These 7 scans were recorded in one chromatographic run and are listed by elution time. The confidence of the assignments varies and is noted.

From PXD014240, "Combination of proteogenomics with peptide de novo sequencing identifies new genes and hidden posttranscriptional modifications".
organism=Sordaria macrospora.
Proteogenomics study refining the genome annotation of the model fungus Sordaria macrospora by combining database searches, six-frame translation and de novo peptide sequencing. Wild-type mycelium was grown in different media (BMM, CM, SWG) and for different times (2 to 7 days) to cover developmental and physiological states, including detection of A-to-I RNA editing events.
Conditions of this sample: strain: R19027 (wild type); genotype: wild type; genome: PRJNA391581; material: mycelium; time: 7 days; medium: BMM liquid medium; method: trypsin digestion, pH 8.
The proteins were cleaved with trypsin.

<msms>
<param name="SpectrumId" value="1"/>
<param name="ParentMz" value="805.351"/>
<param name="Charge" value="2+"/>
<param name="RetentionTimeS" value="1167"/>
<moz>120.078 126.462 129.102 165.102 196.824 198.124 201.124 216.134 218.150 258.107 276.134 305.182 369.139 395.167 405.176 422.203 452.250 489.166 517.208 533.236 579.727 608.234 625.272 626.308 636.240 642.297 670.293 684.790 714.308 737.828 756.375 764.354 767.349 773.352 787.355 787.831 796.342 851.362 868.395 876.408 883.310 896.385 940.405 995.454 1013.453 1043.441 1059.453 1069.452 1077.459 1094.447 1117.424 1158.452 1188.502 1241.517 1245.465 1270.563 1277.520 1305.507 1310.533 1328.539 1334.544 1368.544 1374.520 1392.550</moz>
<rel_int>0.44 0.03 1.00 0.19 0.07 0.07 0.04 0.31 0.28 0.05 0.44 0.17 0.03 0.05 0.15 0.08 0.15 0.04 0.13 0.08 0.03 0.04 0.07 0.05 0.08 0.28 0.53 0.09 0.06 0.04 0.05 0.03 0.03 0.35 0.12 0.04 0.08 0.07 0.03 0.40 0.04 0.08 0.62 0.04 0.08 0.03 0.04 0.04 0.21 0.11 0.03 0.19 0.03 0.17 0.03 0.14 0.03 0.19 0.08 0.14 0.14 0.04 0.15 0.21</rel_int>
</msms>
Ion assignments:
ion	m/z
y8	940.405
b5	670.293
b2	276.134
y8-CH4SO	876.408
parent-CH4SO²⁺	773.352
int(SK)	216.134
y2	218.150
a5	642.297
y9	1077.459
b11	1392.550
b9	1158.452
b10	1305.507
b10-CH4SO	1241.517
y3	305.182
b3	405.176
y4	452.250
y11-CH4SO	1270.563
b9-CH4SO	1094.447
parent-H2O²⁺	796.342
b7	896.385
b4	533.236
int(SK-H2O)	198.124
y6	714.308
int(EQH)	395.167
int(QE)	258.107
y9-H2O	1059.453
y2-NH3	201.124
int(PEM(ox)D)	489.166
b6	767.349
b9²⁺	579.727
a7	868.395
y10-NH3	1188.502
a10	1277.520
Best candidate: FQEQHPEM(ox)DFSKA
Reliability: high, 99%
Chemical formula: C70H100N18O24S; Monoisotopic mass: 1608.6879 Da; Backbone bonds with an ion: 9 of 12; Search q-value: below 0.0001; Peptide ends: one end was not made by the enzyme

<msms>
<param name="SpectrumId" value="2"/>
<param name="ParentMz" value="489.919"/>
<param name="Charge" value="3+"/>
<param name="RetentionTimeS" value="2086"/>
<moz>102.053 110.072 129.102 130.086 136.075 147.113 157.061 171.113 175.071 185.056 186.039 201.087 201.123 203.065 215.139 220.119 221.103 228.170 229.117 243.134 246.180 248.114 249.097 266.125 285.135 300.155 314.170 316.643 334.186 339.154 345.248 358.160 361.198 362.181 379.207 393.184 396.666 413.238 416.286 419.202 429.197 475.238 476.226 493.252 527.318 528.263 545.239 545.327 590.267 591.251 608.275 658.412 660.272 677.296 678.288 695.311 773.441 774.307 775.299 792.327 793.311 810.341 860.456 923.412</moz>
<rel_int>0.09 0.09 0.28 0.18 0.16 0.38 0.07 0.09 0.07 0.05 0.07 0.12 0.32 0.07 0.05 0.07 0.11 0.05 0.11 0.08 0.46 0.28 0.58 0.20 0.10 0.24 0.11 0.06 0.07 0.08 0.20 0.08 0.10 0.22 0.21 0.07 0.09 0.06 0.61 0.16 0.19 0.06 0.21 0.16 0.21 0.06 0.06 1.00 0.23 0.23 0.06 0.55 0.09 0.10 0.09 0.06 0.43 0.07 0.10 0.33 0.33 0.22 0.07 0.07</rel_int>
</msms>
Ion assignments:
ion	m/z
y5	545.327
y4	416.286
b2-NH3	249.097
y6	658.412
y2	246.180
y7	773.441
y1	147.113
b8-NH3	793.311
b8-H2O	792.327
int(DL-CO)	201.123
y1-H2O	129.102
b2-H2O	248.114
int(EAV)	300.155
b6-NH3	591.251
b6-H2O	590.267
b8	810.341
b3-NH3	362.181
b5-NH3	476.226
y5-H2O	527.318
b3	379.207
y3	345.248
b2	266.125
int(DLEA)	429.197
y1-NH3	130.086
b4-NH3	419.202
b5	493.252
int(EA)	201.087
int(LEA)	314.170
int(DL)	229.117
b7-H2O	677.296
b3-H2O	361.198
b7-NH3	678.288
int(IG)	171.113
immonium H	110.072
b8-H2O²⁺	396.666
int(DLE)	358.160
int(LE)	243.134
b7-H2O²⁺	339.154
int(N(deam)S-CO)	175.071
b9	923.412
y8	860.456
int(N(deam)S)	203.065
b6	608.275
int(LEAV)	413.238
b5-H2O	475.238
b7	695.311
int(N(deam)S-H2O)	185.056
y2-H2O	228.170
int(LE-CO)	215.139
Best candidate: QHIGGN(deam)SDLEAVVK
Reliability: high, 99%
Chemical formula: C62H102N18O23; Monoisotopic mass: 1466.7365 Da; Backbone bonds with an ion: 11 of 13; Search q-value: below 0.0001

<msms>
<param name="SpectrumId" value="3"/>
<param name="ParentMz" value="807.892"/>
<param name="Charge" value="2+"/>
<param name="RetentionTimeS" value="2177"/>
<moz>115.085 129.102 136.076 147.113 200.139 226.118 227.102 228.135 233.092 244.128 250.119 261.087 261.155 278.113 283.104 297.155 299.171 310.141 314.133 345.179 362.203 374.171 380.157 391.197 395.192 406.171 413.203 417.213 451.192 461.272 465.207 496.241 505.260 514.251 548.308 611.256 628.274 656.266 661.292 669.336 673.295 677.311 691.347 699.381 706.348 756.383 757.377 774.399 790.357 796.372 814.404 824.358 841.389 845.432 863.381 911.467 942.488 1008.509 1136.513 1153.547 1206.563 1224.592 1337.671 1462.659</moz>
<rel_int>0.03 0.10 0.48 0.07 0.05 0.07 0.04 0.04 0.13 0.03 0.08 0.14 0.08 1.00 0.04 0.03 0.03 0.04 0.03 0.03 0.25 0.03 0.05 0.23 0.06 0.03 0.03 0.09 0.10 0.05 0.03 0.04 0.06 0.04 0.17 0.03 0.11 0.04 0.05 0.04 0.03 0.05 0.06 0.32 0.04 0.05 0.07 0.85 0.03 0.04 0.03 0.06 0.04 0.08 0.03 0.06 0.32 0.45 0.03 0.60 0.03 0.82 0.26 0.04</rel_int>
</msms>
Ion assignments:
ion	m/z
b2	278.113
y7	774.399
y13	1224.592
y12	1153.547
immonium Y	136.076
y9	942.488
y14	1337.671
y3	362.203
b3	391.197
y5	548.308
b2-NH3	261.087
y1-H2O	129.102
y2	261.155
y8	845.432
a2	250.119
y7-NH3	757.377
int(GPA)	226.118
y1	147.113
int(PAPE)	395.192
b9-NH3	824.358
y4	461.272
int(NL-CO)	200.139
y7-H2O	756.383
int(NL)	228.135
b7-NH3	656.266
y14²⁺	669.336
b9	841.389
int(PE)	227.102
int(PESVT)	514.251
int(AN(-nh3)GG)	283.104
int(PES)	314.133
y13-H2O	1206.563
y2-NH3	244.128
int(NLA)	299.171
int(PESV)	413.203
b3-NH3	374.171
b7	673.295
y3-NH3	345.179
Best candidate: YNLAN(-nh3)GGPAPESVTNK
Reliability: medium, 70%

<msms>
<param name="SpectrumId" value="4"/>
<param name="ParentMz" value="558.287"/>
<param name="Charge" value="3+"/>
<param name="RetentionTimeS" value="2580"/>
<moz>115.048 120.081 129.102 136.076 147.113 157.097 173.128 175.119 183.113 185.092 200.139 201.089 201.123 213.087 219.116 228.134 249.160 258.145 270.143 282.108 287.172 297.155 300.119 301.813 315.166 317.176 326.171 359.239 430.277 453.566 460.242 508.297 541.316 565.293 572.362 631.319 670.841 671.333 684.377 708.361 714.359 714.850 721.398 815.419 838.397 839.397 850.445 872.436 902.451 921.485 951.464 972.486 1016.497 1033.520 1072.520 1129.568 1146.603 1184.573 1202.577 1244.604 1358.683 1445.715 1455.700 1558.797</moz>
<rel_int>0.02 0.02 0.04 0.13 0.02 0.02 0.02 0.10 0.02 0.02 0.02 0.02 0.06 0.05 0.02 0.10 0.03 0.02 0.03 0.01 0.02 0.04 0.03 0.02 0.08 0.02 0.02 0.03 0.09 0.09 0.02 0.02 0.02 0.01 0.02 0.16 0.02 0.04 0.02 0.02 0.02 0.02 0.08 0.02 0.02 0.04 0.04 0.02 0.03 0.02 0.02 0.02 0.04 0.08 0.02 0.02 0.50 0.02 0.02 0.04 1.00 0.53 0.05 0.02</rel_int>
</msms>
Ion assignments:
ion	m/z
y11	1358.683
y12	1445.715
y9	1146.603
y10²⁺	631.319
b3	228.134
y1	175.119
y8	1033.520
b4	315.166
int(LS)	201.123
int(PD)	213.087
y10-NH3	1244.604
y11-NH3²⁺	671.333
y8-NH3	1016.497
b4-H2O	297.155
y7-NH3	902.451
int(SPD)	300.119
int(LS-CO)	173.128
int(SP)	185.092
int(LS-H2O)	183.113
y5-NH3	684.377
y13	1558.797
y12-NH3²⁺	714.850
y7²⁺	460.242
y11-H2O²⁺	670.841
y9-NH3	1129.568
b2	115.048
int(GLS)	258.145
a3	200.139
y4	572.362
int(SP-CO)	157.097
y12-H2O²⁺	714.359
y6-NH3	815.419
int(PDL)	326.171
a4	287.172
y9-NH3²⁺	565.293
int(SPD-H2O)	282.108
Best candidate: GGLSPDLNSMEQIRR
Reliability: high, 99%
Chemical formula: C68H117N23O24S; Monoisotopic mass: 1671.8363 Da; Backbone bonds with an ion: 9 of 14; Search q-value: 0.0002; Peptide ends: one end was not made by the enzyme

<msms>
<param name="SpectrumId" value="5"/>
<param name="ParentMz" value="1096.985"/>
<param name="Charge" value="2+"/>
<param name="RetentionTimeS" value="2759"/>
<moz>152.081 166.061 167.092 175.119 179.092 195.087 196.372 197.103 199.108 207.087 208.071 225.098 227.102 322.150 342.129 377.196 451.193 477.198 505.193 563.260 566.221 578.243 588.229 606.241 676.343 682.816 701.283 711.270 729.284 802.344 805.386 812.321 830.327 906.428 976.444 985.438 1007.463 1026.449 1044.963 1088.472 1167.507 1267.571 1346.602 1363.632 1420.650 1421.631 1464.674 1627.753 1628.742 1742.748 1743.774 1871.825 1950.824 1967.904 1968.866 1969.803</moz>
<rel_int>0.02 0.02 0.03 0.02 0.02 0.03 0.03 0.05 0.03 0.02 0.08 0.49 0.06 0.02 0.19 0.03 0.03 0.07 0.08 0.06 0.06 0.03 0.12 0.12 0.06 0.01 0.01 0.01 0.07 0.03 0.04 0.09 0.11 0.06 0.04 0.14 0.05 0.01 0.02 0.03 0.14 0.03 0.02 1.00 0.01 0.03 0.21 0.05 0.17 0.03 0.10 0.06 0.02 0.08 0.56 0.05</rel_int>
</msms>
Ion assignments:
ion	m/z
y12	1363.632
y17	1968.866
b2	225.098
y13	1464.674
int(PED)	342.129
y10	1167.507
int(PEDYT)	606.241
b7	830.327
b7-H2O	812.321
int(PEDY)	505.193
b6	729.284
int(DYTP)	477.198
int(PE)	227.102
y5	563.260
y6	676.343
y8	906.428
b5	566.221
y16	1871.825
y14	1627.753
a2	197.103
y7	805.386
int(TP)	199.108
parent-NH3²⁺	1088.472
y3	377.196
b4	451.193
y1	175.119
y18-NH3²⁺	1044.963
b2-H2O	207.087
b3	322.150
y12-NH3	1346.602
a6	701.283
b9	1026.449
b6-H2O	711.270
Best candidate: SHPEDYTPVC(cam)TTELGEMAR
Reliability: high, 99%
Chemical formula: C91H141N25O34S2; Monoisotopic mass: 2191.9514 Da; Backbone bonds with an ion: 13 of 18; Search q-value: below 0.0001; Peptide ends: one end was not made by the enzyme

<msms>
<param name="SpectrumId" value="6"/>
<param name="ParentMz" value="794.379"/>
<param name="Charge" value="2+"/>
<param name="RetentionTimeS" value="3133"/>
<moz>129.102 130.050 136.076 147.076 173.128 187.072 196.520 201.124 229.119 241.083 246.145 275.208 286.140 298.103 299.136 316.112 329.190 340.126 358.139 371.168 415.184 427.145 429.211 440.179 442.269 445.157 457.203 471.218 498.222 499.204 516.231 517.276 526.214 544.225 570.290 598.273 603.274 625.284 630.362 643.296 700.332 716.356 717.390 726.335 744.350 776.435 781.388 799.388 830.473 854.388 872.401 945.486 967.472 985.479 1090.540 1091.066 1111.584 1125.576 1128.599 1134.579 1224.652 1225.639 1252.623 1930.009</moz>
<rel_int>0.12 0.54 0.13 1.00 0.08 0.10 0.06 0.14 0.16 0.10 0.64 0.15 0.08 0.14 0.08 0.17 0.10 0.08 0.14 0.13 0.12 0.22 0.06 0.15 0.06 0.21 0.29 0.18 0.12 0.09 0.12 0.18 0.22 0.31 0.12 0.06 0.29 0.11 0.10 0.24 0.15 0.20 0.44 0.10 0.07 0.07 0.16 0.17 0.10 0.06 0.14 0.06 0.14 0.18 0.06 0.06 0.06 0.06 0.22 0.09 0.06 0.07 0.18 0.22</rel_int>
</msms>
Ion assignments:
ion	m/z
y1	147.076
y2	246.145
y1-NH3	130.050
b5	544.225
y6	603.274
b6	643.296
b4-H2O	427.145
b5-H2O	526.214
b4	445.157
y7	716.356
b9	985.479
b3	316.112
y2-NH3	229.119
b8	872.401
b3-H2O	298.103
int(GDGQ)	358.139
b9-H2O	967.472
int(VT)	201.124
a5	516.231
int(GEEV)	415.184
b6-H2O	625.284
b2	187.072
b7-H2O	726.335
int(VT-CO)	173.128
int(IGD)	286.140
b7	744.350
b8-H2O	854.388
int(VTQI)	442.269
Best candidate: EGEEVVTQIGDGQVQ
Reliability: high, 99%
Chemical formula: C65H106N18O28; Monoisotopic mass: 1586.7424 Da; Backbone bonds with an ion: 10 of 14; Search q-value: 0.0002; Peptide ends: one end was not made by the enzyme

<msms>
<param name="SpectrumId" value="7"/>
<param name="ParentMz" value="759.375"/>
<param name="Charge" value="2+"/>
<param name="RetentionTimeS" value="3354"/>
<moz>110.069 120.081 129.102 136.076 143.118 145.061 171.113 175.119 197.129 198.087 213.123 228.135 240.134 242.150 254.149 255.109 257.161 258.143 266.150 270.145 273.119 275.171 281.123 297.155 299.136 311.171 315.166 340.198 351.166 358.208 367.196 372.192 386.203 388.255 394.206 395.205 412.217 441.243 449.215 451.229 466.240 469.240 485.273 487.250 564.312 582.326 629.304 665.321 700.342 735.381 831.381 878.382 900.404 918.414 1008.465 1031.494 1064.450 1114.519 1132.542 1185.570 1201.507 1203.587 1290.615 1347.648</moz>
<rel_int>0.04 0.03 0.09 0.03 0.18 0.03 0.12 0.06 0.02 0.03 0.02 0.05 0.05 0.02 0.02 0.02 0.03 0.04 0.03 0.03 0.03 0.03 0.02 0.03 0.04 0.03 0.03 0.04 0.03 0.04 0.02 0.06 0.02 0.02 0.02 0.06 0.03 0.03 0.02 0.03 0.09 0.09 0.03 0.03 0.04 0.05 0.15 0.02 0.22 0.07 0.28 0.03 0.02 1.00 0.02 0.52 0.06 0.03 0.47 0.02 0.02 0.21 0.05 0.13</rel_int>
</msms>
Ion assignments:
ion	m/z
y8	918.414
y9	1031.494
y10	1132.542
y7	831.381
y6	700.342
y11	1203.587
a2	143.118
y5	629.304
b2	171.113
b6-H2O	469.240
y4	466.240
y3	395.205
y1	175.119
b7-H2O	582.326
b3	228.135
y12	1290.615
int(LGS-H2O)	240.134
a5	358.208
int(LGS)	258.143
b4-H2O	297.155
b4	315.166
b6	487.250
int(GS)	145.061
immonium Y	136.076
y8-H2O	900.404
b5	386.203
y11-H2O	1185.570
y13-H2O²⁺	665.321
y4-NH3	449.215
Best candidate: GLGSATLSMAYAGYR
Reliability: high, 99%
Chemical formula: C66H104N18O21S; Monoisotopic mass: 1516.7344 Da; Backbone bonds with an ion: 12 of 14; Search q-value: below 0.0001; Peptide ends: one end was not made by the enzyme